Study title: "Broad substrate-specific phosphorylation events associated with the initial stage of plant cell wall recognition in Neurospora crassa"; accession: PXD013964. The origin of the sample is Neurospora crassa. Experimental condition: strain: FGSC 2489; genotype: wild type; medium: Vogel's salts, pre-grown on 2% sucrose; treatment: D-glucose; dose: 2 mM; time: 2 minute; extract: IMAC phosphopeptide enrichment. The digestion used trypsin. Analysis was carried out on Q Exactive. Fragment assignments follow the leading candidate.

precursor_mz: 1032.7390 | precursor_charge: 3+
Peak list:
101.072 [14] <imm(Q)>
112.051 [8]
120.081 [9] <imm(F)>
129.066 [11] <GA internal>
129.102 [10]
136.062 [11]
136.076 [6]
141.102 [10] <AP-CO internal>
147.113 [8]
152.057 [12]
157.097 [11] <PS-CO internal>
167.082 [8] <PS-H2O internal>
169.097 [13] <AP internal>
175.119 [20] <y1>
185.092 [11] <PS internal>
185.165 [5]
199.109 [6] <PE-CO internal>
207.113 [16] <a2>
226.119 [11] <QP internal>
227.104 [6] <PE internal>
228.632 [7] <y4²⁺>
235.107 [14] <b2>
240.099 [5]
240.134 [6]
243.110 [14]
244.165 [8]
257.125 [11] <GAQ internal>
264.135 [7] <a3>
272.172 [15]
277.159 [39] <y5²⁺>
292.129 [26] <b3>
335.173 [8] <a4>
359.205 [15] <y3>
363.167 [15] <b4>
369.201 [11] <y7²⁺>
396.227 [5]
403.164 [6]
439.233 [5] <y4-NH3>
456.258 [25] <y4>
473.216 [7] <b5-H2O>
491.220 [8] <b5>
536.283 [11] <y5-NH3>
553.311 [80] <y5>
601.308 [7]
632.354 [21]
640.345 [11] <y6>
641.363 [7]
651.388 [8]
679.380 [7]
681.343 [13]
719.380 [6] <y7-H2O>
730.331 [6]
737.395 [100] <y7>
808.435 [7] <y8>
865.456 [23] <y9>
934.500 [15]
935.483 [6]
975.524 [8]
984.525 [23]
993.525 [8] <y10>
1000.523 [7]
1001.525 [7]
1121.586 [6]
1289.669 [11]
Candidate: SFGAQPES[+79.9663]WEDDNNSDDEQGAPSPPPSR (prob. 0.45); else SFGAQPESWEDDNNS[+79.9663]DDEQGAPSPPPSR (prob. 0.45)
Protein: Ubiquitin-like protein smt3 (NCU05262, Q7S8C3); Position in protein: 57-84; Neutral mass: 3095.195 Da